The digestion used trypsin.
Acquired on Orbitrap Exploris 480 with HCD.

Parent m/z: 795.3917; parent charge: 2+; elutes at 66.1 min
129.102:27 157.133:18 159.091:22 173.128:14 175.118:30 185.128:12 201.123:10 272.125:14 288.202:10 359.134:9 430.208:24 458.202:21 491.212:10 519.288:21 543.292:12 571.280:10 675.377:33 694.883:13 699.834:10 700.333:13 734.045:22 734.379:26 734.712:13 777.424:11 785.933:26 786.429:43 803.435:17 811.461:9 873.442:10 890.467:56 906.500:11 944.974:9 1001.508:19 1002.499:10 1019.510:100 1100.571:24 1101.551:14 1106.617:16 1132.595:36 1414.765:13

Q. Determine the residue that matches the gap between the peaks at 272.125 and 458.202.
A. A residue mass of 186.079, that of tryptophan (W), matches the observed gap of 186.077.

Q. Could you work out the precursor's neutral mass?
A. In daltons, 1588.769, from (m/z − 1.00728) × 2.

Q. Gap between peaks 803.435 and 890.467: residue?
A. The gap equals 87.032 and corresponds to serine (S), which has a residue mass of 87.032.

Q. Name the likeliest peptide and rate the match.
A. {"VGDWIESQGVSGTVR": "90%"}

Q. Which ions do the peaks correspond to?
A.
* 1019.510 = y10+
* 890.467 = y9+
* 1132.595 = y11+
* 675.377 = y7+
* 175.118 = y1+
* 129.102 = a2+
* 430.208 = a4+
* 159.091 = imm(W)
* 519.288 = y5+
* 458.202 = b4+
* 1001.508 = y10-H2O+
* 803.435 = y8+
* 173.128 = int TV-CO
* 272.125 = b3+
* 700.333 = b6+
* 873.442 = y9-NH3+
* 201.123 = int TV
* 359.134 = int GDW

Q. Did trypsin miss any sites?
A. No, none.

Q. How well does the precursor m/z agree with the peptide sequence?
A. From the calculated m/z, 795.3995, an error of -9.9 ppm follows.

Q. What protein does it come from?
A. Mechanosensitive ion channel family protein (DWZ32_10850, A0AB37MBP5, Bacteroides intestinalis), residues 142 to 156 (other genes whose proteins hold it: 1).